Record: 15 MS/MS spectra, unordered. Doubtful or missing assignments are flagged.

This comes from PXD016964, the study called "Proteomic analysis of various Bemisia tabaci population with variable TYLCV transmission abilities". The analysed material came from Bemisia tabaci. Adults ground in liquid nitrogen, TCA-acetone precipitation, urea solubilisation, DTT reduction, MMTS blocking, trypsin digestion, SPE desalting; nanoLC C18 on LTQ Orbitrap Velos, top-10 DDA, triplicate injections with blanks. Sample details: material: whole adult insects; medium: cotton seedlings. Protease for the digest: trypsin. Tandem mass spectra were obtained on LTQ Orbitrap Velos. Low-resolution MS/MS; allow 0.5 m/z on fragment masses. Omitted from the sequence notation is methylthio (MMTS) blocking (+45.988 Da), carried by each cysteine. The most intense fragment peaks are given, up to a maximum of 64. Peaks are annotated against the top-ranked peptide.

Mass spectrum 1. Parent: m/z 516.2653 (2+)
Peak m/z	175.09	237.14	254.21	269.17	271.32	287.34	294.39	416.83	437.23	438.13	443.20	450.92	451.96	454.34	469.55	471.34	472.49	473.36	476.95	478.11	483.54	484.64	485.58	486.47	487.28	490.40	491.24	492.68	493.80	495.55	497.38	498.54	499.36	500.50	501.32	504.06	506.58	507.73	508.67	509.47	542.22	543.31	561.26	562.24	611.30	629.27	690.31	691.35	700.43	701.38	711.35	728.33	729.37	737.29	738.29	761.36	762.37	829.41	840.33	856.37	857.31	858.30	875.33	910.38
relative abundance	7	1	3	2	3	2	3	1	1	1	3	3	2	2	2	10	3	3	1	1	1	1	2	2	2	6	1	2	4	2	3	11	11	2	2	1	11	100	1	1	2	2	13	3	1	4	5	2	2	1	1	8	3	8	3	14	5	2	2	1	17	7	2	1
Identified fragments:
| m/z | ion |
|---|---|
| 175.09 | y(1) |
| 561.26 | y(5) |
| 690.31 | y(6) |
| 761.36 | y(7) |
| 471.34 | b(4) |
| 629.27 | b(6) |
| 728.33 | b(7) |
| 857.31 | b(8) |
| 254.21 | b(2)-NH3 |
| 840.33 | b(8)-NH3 |
| 443.20 | a(4) |
| 700.43 | a(7) |
| 472.49 | b(4) isotope |
| 562.24 | y(5) isotope |
| 691.35 | y(6) isotope |
| 729.37 | b(7) isotope |
| 762.37 | y(7) isotope |
| 858.30 | b(8) isotope |
Interpretation: NRAEASVER
Estimated probability: 99%
Molecular formula: C40H70N16O16 | Precursor error: +0.5 ppm | Share of listed intensity explained: 34% | Bond coverage: 6 of 8 | Source protein: SUMO-activating enzyme subunit 1 (BEMITA_LOCUS9431, A0A9P0AHN7) | Protein positions: 88-96

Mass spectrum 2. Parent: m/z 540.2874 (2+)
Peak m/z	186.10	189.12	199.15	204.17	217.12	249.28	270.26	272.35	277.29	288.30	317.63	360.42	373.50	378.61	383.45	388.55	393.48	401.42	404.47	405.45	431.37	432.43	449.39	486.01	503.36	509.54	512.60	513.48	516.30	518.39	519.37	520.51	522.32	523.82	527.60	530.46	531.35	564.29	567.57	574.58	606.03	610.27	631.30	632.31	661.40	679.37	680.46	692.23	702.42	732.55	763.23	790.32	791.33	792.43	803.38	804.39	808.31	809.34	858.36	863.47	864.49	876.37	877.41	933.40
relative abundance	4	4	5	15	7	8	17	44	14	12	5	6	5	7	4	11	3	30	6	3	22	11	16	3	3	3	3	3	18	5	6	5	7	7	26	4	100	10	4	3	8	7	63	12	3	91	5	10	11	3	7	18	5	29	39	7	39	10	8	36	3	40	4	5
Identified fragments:
| m/z | ion |
|---|---|
| 204.17 | y(2) |
| 516.30 | y(5) |
| 679.37 | y(6) |
| 792.43 | y(7) |
| 863.47 | y(8) |
| 217.12 | b(2) |
| 288.30 | b(3) |
| 564.29 | b(5) |
| 692.23 | b(6) |
| 763.23 | b(7) |
| 876.37 | b(8) |
| 933.40 | b(9) |
| 186.10 | y(2)-H2O |
| 661.40 | y(6)-H2O |
| 199.15 | b(2)-H2O |
| 270.26 | b(3)-H2O |
| 858.36 | b(8)-H2O |
| 189.12 | a(2) |
| 531.35 | precursor-H2O^2+ |
| 680.46 | y(6) isotope |
| 864.49 | y(8) isotope |
| 877.41 | b(8) isotope |
Interpretation: DTALYQAIGK
Estimated probability: 99%
Molecular formula: C48H78N12O16 | Precursor error: -5.2 ppm | Share of listed intensity explained: 46% | Bond coverage: 8 of 9 | Source protein: Uncharacterized protein (BEMITA_LOCUS10393, A0A9P0F720) | Protein positions: 165-174

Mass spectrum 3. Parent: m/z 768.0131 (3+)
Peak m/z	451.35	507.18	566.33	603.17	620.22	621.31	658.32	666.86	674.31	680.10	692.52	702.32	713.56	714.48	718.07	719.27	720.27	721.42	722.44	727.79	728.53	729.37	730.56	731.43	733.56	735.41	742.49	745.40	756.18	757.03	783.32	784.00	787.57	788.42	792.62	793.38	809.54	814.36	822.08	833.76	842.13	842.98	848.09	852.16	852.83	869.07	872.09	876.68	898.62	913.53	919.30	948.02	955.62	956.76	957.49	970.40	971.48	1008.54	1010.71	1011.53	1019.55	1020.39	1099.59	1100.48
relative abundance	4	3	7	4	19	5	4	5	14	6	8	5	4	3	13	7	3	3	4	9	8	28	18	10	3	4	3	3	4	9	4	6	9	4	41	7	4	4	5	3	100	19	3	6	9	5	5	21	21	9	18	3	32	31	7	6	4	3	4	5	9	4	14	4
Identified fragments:
| m/z | ion |
|---|---|
| 451.35 | y(3) |
| 566.33 | y(4) |
| 729.37 | y(5) |
| 970.40 | y(7) |
| 1099.59 | y(8) |
| 692.52 | y(10)^2+ |
| 727.79 | y(11)^2+ |
| 792.62 | y(12)^2+ |
| 842.13 | y(13)^2+ |
| 898.62 | y(14)^2+ |
| 955.62 | y(15)^2+ |
| 1019.55 | y(16)^2+ |
| 507.18 | b(4) |
| 620.22 | b(5) |
| 919.30 | b(8) |
| 666.86 | b(11)^2+ |
| 787.57 | b(13)^2+ |
| 603.17 | b(5)-NH3 |
| 621.31 | b(5) isotope |
| 971.48 | y(7) isotope |
| 1100.48 | y(8) isotope |
Interpretation: DCQNLVEAHFEQIYDYLR
Estimated probability: 99%
Molecular formula: C101H148N26O32S2 | Precursor error: -0.9 ppm | Share of listed intensity explained: 54% | Bond coverage: 12 of 17 | Source protein: Saposin (BEMITA_LOCUS640, A0A9N9ZWN8) | Protein positions: 334-351

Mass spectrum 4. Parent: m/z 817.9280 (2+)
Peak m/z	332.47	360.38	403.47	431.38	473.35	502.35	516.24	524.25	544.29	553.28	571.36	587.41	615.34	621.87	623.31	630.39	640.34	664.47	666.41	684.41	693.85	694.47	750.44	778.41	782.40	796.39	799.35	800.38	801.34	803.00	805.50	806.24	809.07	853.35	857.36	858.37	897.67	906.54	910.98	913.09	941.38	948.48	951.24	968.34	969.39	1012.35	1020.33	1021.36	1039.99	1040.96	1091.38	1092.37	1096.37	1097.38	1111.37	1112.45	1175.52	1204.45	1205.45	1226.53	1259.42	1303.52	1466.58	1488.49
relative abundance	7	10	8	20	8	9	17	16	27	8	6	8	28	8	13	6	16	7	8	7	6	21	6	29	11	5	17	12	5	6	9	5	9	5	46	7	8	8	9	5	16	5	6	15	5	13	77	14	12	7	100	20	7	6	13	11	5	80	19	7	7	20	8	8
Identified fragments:
| m/z | ion |
|---|---|
| 524.25 | y(4) |
| 623.31 | y(5) |
| 694.47 | y(6) |
| 857.36 | y(7) |
| 1020.33 | y(8) |
| 1091.38 | y(9) |
| 1204.45 | y(10) |
| 1303.52 | y(11) |
| 1466.58 | y(12) |
| 782.40 | y(13)^2+ |
| 431.38 | b(4) |
| 544.29 | b(5) |
| 615.34 | b(6) |
| 778.41 | b(7) |
| 941.38 | b(8) |
| 1012.35 | b(9) |
| 1111.37 | b(10) |
| 1226.53 | b(11) |
| 1488.49 | b(13) |
| 516.24 | a(5) |
| 587.41 | a(6) |
| 750.44 | a(7) |
| 809.07 | precursor-H2O^2+ |
| 858.37 | y(7) isotope |
| 1021.36 | y(8) isotope |
| 1092.37 | y(9) isotope |
| 1112.45 | b(10) isotope |
| 1205.45 | y(10) isotope |
Interpretation: APYVIAYYAVDYVK
Estimated probability: 99%
Molecular formula: C81H115N15O21 | Precursor error: +1.4 ppm | Share of listed intensity explained: 70% | Bond coverage: 12 of 13 | Source protein: Protein disulfide-isomerase (BEMITA_LOCUS10188, A0A9P0F4F9) | Protein positions: 250-263

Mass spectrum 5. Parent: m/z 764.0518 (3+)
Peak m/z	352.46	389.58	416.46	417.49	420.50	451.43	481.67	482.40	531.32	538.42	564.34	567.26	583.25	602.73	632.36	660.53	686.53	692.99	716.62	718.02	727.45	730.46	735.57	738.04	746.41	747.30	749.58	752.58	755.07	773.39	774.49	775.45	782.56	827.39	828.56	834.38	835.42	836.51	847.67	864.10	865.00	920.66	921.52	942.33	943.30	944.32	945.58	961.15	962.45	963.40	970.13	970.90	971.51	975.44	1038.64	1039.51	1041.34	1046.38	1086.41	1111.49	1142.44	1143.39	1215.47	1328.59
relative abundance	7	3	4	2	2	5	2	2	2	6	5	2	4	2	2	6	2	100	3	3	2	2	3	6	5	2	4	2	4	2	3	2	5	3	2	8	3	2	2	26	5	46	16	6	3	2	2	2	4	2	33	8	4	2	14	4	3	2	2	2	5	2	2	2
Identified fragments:
| m/z | ion |
|---|---|
| 834.38 | y(7) |
| 962.45 | y(8) |
| 538.42 | y(9)^2+ |
| 660.53 | y(11)^2+ |
| 718.02 | y(12)^2+ |
| 782.56 | y(13)^2+ |
| 864.10 | y(14)^2+ |
| 920.66 | y(15)^2+ |
| 970.13 | y(16)^2+ |
| 1038.64 | y(17)^2+ |
| 692.99 | y(17)^3+ |
| 451.43 | b(4) |
| 564.34 | b(5) |
| 971.51 | b(8) |
| 1215.47 | b(10) |
| 1328.59 | b(11) |
| 746.41 | y(6)-NH3 |
| 747.30 | y(6)-NH3 isotope |
| 835.42 | y(7) isotope |
| 963.40 | y(8) isotope |
Interpretation: TLHVLYEDDEIKAMQDLTR
Estimated probability: 99%
Molecular formula: C99H160N26O34S | Precursor error: +1.1 ppm | Share of listed intensity explained: 67% | Bond coverage: 10 of 18 | Source protein: NADH dehydrogenase [ubiquinone] 1 beta subcomplex subunit 5, mitochondrial (BEMITA_LOCUS1847, A0A9P0A2X4) | Protein positions: 127-145

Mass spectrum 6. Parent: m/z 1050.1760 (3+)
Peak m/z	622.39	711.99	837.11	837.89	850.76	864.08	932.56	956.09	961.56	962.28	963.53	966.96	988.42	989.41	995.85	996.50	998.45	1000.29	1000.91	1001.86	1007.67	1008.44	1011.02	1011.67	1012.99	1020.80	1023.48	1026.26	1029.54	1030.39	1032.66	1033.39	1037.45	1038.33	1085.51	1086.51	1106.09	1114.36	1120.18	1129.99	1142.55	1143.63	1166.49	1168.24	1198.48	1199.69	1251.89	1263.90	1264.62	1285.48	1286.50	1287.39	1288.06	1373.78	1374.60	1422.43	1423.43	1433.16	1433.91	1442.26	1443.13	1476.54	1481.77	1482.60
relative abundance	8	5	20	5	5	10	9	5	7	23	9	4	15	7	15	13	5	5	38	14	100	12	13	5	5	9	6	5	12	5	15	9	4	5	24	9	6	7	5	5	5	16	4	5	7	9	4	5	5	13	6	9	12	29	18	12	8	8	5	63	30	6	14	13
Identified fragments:
| m/z | ion |
|---|---|
| 622.39 | y(6) |
| 998.45 | y(9) |
| 1285.48 | y(12) |
| 837.11 | y(15)^2+ |
| 1288.06 | y(22)^2+ |
| 1373.78 | y(24)^2+ |
| 1442.26 | y(25)^2+ |
| 1007.67 | y(26)^3+ |
| 1476.54 | b(12) |
| 864.08 | b(14)^2+ |
| 932.56 | b(15)^2+ |
| 1032.66 | y(18)^2+ or b(17)^2+ |
| 1085.51 | y(10) or b(9) |
| 1422.43 | y(13) or b(24)-NH3^2+ |
| 1286.50 | y(12) isotope |
Interpretation: KHHGDAYLYLYDHLHSISFNDVFSGGR
Estimated probability: 99%
Molecular formula: C144H202N40O41 | Precursor error: +3.5 ppm | Share of listed intensity explained: 42% | Bond coverage: 9 of 26 | Source protein: Carboxylic ester hydrolase (coe2, B3SST2) | Protein positions: 372-398

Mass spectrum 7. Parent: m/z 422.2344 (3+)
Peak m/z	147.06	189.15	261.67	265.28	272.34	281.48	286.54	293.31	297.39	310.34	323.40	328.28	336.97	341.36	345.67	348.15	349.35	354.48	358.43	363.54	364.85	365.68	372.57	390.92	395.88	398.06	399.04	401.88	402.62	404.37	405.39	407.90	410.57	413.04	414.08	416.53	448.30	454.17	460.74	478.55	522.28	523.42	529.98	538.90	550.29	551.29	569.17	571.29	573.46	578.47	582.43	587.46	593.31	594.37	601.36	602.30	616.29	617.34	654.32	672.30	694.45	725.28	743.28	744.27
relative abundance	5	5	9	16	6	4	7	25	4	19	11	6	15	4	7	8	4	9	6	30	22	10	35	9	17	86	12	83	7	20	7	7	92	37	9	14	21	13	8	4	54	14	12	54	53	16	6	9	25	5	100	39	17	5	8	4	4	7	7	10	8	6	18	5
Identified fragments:
| m/z | ion |
|---|---|
| 147.06 | y(1) |
| 310.34 | y(2) |
| 522.28 | y(4) |
| 261.67 | y(4)^2+ |
| 593.31 | y(5) |
| 297.39 | y(5)^2+ |
| 694.45 | y(6) |
| 460.74 | y(8)^2+ |
| 538.90 | y(9)^2+ |
| 582.43 | y(10)^2+ |
| 189.15 | b(2) |
| 571.29 | b(5) |
| 672.30 | b(6) |
| 336.97 | b(6)^2+ |
| 743.28 | b(7) |
| 372.57 | b(7)^2+ |
| 573.46 | y(10)-H2O^2+ |
| 654.32 | b(6)-H2O |
| 725.28 | b(7)-H2O |
| 416.53 | precursor-H2O^3+ |
| 523.42 | y(4) isotope |
| 594.37 | y(5) isotope |
| 744.27 | b(7) isotope |
Interpretation: TSRPETAVIYK
Estimated probability: 99%
Molecular formula: C56H93N15O18 | Precursor error: -0.7 ppm | Share of listed intensity explained: 37% | Bond coverage: 8 of 10 | Source protein: transketolase (BEMITA_LOCUS270, A0A9N9ZYM0) | Protein positions: 524-534

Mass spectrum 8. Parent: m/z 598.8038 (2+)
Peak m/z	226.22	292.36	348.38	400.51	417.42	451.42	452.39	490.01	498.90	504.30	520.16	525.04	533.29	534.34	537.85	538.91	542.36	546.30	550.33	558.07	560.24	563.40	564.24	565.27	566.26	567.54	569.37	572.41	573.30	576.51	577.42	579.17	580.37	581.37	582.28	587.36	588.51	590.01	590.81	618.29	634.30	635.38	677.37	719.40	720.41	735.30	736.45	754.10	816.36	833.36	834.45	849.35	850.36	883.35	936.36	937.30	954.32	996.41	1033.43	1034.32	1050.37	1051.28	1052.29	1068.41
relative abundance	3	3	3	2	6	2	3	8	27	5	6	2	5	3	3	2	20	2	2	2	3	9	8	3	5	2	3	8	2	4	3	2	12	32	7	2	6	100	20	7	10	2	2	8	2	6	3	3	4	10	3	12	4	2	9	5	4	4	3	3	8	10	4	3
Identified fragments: none made
Interpretation: no confident match

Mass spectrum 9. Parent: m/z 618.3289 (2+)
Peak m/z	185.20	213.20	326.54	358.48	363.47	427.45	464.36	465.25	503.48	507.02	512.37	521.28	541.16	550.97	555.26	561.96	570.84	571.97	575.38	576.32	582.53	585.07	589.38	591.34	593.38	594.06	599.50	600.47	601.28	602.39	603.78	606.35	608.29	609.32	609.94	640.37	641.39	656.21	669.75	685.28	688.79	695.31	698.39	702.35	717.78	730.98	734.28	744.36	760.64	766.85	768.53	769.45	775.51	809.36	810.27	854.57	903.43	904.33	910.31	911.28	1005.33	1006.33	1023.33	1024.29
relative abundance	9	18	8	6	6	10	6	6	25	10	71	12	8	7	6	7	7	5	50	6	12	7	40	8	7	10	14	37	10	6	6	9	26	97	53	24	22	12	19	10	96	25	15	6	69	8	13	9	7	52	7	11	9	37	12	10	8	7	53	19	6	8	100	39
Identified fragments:
| m/z | ion |
|---|---|
| 464.36 | y(4) |
| 521.28 | y(5) |
| 608.29 | y(6) |
| 695.31 | y(7) |
| 809.36 | y(8) |
| 910.31 | y(9) |
| 1023.33 | y(10) |
| 512.37 | y(10)^2+ |
| 561.96 | y(11)^2+ |
| 213.20 | b(2) |
| 591.34 | y(6)-NH3 |
| 698.39 | b(7)-NH3 |
| 185.20 | a(2) |
| 609.32 | precursor-H2O^2+ |
| 810.27 | y(8) isotope |
| 911.28 | y(9) isotope |
| 1024.29 | y(10) isotope |
Interpretation: LVLTNSSGTTDK
Estimated probability: 99%
Molecular formula: C51H90N14O21 | Precursor error: +2.2 ppm | Share of listed intensity explained: 41% | Bond coverage: 8 of 11 | Source protein: non-specific serine/threonine protein kinase (BEMITA_LOCUS13833, A0A9P0AP93) | Protein positions: 2088-2099

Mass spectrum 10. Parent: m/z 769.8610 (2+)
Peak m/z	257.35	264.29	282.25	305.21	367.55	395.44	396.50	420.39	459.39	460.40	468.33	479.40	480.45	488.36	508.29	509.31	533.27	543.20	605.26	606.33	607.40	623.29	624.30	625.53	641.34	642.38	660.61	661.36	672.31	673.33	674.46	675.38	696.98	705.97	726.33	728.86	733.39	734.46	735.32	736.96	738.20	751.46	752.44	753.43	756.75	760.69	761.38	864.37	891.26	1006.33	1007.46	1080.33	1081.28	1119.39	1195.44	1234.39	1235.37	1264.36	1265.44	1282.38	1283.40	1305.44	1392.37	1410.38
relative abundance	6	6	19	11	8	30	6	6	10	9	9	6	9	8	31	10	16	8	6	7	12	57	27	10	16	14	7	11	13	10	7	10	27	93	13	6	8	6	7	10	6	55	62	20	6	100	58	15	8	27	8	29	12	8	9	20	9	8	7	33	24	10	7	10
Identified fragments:
| m/z | ion |
|---|---|
| 305.21 | y(3) |
| 533.27 | y(5) |
| 864.37 | y(8) |
| 1080.33 | y(10) |
| 1195.44 | y(11) |
| 1282.38 | y(12) |
| 1410.38 | y(13) |
| 705.97 | y(13)^2+ |
| 891.26 | b(8) |
| 1006.33 | b(9) |
| 1119.39 | b(10) |
| 1234.39 | b(11) |
| 1305.44 | b(12) |
| 1264.36 | y(12)-H2O |
| 760.69 | precursor-H2O^2+ |
| 1007.46 | b(9) isotope |
| 1081.28 | y(10) isotope |
| 1235.37 | b(11) isotope |
| 1283.40 | y(12) isotope |
Interpretation: KKSDSESEDLDASK
Estimated probability: 99%
Molecular formula: C61H103N17O29 | Precursor error: -2.2 ppm | Share of listed intensity explained: 40% | Bond coverage: 10 of 13 | Source protein: Ras-related protein Rab-32 (BEMITA_LOCUS815, A0A9P0EVQ8) | Protein positions: 49-62

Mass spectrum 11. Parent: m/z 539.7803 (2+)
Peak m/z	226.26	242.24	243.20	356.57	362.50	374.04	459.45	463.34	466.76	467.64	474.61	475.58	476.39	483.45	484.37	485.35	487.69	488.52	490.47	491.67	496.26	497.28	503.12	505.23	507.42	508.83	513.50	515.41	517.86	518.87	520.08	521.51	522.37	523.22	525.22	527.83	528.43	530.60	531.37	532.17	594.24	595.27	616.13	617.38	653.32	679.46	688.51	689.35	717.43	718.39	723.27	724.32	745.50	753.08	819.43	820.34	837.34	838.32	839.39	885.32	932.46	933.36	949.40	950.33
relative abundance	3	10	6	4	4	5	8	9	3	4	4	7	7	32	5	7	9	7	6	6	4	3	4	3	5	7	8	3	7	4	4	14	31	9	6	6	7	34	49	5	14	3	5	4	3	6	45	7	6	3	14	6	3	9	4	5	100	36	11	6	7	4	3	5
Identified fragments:
| m/z | ion |
|---|---|
| 463.34 | y(4) |
| 594.24 | y(5) |
| 723.27 | y(6) |
| 837.34 | y(7) |
| 483.45 | y(8)^2+ |
| 242.24 | b(2) |
| 485.35 | b(4) |
| 717.43 | b(6) |
| 932.46 | b(8) |
| 819.43 | y(7)-H2O |
| 820.34 | y(7)-NH3 |
| 530.60 | precursor-H2O^2+ |
| 595.27 | y(5) isotope |
| 724.32 | y(6) isotope |
| 838.32 | y(7) isotope |
| 933.36 | b(8) isotope |
Interpretation: LKNEMTTNK
Estimated probability: 99%
Molecular formula: C44H79N13O16S | Precursor error: -2.6 ppm | Share of listed intensity explained: 43% | Bond coverage: 7 of 8 | Source protein: Sugar phosphate phosphatase (BEMITA_LOCUS1598, A0A9P0A2D2) | Protein positions: 74-82

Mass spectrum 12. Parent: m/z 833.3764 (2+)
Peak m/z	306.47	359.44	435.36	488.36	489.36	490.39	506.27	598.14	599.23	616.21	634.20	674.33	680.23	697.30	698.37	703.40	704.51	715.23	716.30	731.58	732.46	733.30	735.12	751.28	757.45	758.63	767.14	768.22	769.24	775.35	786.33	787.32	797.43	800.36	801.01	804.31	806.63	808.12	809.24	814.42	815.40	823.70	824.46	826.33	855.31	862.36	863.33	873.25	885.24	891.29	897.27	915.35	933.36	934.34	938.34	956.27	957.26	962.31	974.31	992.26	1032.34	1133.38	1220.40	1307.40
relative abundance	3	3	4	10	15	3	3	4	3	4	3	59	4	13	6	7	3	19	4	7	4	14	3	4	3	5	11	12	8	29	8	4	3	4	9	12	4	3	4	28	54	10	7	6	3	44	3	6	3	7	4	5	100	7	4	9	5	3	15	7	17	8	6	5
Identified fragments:
| m/z | ion |
|---|---|
| 506.27 | y(4) |
| 674.33 | y(6) |
| 775.35 | y(7) |
| 862.36 | y(8) |
| 933.36 | y(9) |
| 1032.34 | y(10) |
| 634.20 | b(6) |
| 733.30 | b(7) |
| 804.31 | b(8) |
| 891.29 | b(9) |
| 992.26 | b(10) |
| 915.35 | y(9)-H2O |
| 616.21 | b(6)-H2O |
| 715.23 | b(7)-H2O |
| 786.33 | b(8)-H2O |
| 873.25 | b(9)-H2O |
| 974.31 | b(10)-H2O |
| 934.34 | y(9) isotope |
Interpretation: NDESSTVASTPAAEMR
Estimated probability: 99%
Molecular formula: C65H108N20O29S | Precursor error: +4.2 ppm | Share of listed intensity explained: 53% | Bond coverage: 6 of 15 | Source protein: Succinyl-CoA:3-ketoacid-coenzyme A transferase (BEMITA_LOCUS3301, A0A9P0EY05) | Protein positions: 313-328

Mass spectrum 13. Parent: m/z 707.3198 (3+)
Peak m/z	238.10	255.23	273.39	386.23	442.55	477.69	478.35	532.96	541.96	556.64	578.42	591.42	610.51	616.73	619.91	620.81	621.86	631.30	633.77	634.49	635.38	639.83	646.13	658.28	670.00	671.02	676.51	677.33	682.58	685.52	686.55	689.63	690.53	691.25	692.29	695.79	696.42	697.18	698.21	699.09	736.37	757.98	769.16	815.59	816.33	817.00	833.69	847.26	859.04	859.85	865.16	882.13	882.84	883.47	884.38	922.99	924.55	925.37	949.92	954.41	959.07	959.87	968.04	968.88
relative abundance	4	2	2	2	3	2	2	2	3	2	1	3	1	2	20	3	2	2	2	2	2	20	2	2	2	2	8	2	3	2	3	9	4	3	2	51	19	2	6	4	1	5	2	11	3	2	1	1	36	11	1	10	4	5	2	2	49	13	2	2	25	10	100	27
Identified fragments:
| m/z | ion |
|---|---|
| 658.28 | y(6) |
| 883.47 | y(8) |
| 541.96 | y(10)^2+ |
| 591.42 | y(11)^2+ |
| 676.51 | y(13)^2+ |
| 757.98 | y(14)^2+ |
| 815.59 | y(15)^2+ |
| 859.04 | y(16)^2+ |
| 924.55 | y(17)^2+ |
| 968.04 | y(18)^2+ |
| 959.07 | y(18)-H2O^2+ |
| 639.83 | y(18)-H2O^3+ |
| 386.23 | b(4)-H2O |
| 884.38 | y(8) isotope |
Interpretation: GQSMSDYIGVQAPQGTGMHR
Estimated probability: 90%
Molecular formula: C87H138N28O30S2 | Precursor error: -9.4 ppm | Share of listed intensity explained: 51% | Bond coverage: 10 of 19 | Source protein: Phosphatidylethanolamine-binding protein (BEMITA_LOCUS6506, A0A9P0ABU5) | Protein positions: 147-166

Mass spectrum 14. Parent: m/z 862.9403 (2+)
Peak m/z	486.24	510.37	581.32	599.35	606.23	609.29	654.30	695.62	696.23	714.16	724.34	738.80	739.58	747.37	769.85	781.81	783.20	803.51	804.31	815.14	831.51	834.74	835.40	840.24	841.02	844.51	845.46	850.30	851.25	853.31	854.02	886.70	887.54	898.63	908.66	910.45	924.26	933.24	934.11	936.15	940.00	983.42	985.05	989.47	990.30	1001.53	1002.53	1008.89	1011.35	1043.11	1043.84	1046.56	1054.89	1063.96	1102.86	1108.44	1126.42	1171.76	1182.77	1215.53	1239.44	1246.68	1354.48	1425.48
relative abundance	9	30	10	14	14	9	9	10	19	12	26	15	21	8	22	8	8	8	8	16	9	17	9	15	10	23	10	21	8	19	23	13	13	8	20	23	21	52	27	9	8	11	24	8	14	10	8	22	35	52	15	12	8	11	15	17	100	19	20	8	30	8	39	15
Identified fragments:
| m/z | ion |
|---|---|
| 510.37 | y(4) |
| 609.29 | y(5) |
| 724.34 | y(6) |
| 910.45 | y(7) |
| 1011.35 | y(8) |
| 1126.42 | y(9) |
| 1239.44 | y(10) |
| 1354.48 | y(11) |
| 1425.48 | y(12) |
| 769.85 | y(13)^2+ |
| 486.24 | b(5) |
| 599.35 | b(6) |
| 714.16 | b(7) |
| 815.14 | b(8) |
| 1001.53 | b(9) |
| 1215.53 | b(11) |
| 1108.44 | y(9)-H2O |
| 581.32 | b(6)-H2O |
| 696.23 | b(7)-H2O |
| 983.42 | b(9)-H2O |
| 854.02 | precursor-H2O^2+ |
| 1002.53 | b(9) isotope |
Interpretation: VSLADIDTWDVYLSK
Estimated probability: 99%
Molecular formula: C79H121N17O26 | Precursor error: -0.5 ppm | Share of listed intensity explained: 43% | Bond coverage: 10 of 14 | Source protein: Macro domain-containing protein (BEMITA_LOCUS1633, A0A9P0EWP6) | Protein positions: 57-71

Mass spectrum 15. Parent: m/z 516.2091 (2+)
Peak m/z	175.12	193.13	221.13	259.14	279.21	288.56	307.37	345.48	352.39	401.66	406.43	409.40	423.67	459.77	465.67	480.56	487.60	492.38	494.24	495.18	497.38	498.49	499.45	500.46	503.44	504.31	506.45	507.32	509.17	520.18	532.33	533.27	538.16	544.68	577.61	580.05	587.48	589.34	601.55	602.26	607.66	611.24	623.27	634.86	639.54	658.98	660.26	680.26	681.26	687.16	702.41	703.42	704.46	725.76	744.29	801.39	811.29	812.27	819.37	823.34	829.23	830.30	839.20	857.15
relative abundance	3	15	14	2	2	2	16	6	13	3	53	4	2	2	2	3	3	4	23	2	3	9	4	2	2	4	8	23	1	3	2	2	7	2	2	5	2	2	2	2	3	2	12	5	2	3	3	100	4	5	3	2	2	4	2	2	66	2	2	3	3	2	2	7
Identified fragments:
| m/z | ion |
|---|---|
| 175.12 | y(1) |
| 494.24 | y(4) |
| 623.27 | y(5) |
| 680.26 | y(6) |
| 811.29 | y(7) |
| 406.43 | y(7)^2+ |
| 221.13 | b(2) |
| 538.16 | b(5) |
| 687.16 | b(6) |
| 520.18 | b(5)-H2O |
| 193.13 | a(2) |
| 507.32 | precursor-H2O^2+ |
| 495.18 | y(4) isotope |
| 681.26 | y(6) isotope |
| 812.27 | y(7) isotope |
Interpretation: GYMGECGIR
Estimated probability: 99%
Molecular formula: C41H66N12O13S3 | Precursor error: +0.2 ppm | Share of listed intensity explained: 67% | Bond coverage: 6 of 8 | Source protein: alanine transaminase (BEMITA_LOCUS6009, A0A9P0A6W7) | Protein positions: 350-358